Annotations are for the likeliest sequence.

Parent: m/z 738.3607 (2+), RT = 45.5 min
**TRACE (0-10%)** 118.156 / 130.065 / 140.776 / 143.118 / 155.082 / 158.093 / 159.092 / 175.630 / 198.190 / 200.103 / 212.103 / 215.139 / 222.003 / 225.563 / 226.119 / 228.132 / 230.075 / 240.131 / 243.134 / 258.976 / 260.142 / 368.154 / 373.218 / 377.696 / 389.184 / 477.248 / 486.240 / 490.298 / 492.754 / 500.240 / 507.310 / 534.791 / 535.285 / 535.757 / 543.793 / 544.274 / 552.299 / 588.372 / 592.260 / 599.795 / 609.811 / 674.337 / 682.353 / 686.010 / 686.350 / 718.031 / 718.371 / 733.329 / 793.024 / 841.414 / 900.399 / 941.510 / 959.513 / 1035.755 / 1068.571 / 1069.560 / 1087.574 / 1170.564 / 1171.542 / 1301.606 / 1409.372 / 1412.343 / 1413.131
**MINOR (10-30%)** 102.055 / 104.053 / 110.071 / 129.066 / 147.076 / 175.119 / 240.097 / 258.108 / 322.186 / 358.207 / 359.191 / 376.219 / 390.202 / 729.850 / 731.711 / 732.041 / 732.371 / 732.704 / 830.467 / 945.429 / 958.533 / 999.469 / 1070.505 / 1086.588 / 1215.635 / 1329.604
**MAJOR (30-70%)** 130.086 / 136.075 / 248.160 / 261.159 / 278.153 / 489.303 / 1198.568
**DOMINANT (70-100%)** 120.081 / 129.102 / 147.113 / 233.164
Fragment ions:
147.113	y1 +K
278.153	y2 +M
477.248	y4 +AQ
552.299	y9++
609.811	y10++ +D
674.337	y11++ +E
129.066	b2 +AG
258.108	b3 +E
900.399	b8
999.469	b9 +V
500.240	b9++
1070.505	b10 +A
535.757	b10++
1198.568	b11 +Q
599.795	b11++
1329.604	b12 +M
129.102	y1-H2O
130.086	y1-NH3
260.142	y2-H2O
389.184	y3-NH3
543.793	y9-NH3++
240.097	b3-H2O
1301.606	a12
729.850	prec-NH3++
102.055	immonium E
104.053	immonium M
Peptide: AGEDLEREVAQMK (99%)
Molecular formula: C60H102N18O23S | Monoisotopic mass: 1474.7086 Da | Precursor error: -1.2 ppm | Explained intensity: 36% | Backbone bonds with an ion: 8 of 12 | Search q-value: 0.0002 | Protein: UPF0449 protein C19orf25 (C19orf25, Q9UFG5) | Residues: 93-105 | Species: Homo sapiens | Order not fixed by the main ion series: A1-G2, L5-E8
Probably co-isolated: FLEQQNQVLQTK/2 at m/z 738.40, with y2 248.160, b2 261.159, y3 376.219, b3 390.202, y4 489.303, y5 588.372, y7 830.467, y8 958.533, y9 1086.588, y10 1215.635

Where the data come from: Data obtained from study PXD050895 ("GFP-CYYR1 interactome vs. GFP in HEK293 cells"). This one is from Homo sapiens. Recorded for this sample: strain: HEK293; material: cell lysate; extract: GFP-Trap affinity pull-down. Cleaved with trypsin. Fragmentation: HCD; instrument: Q Exactive HF-X.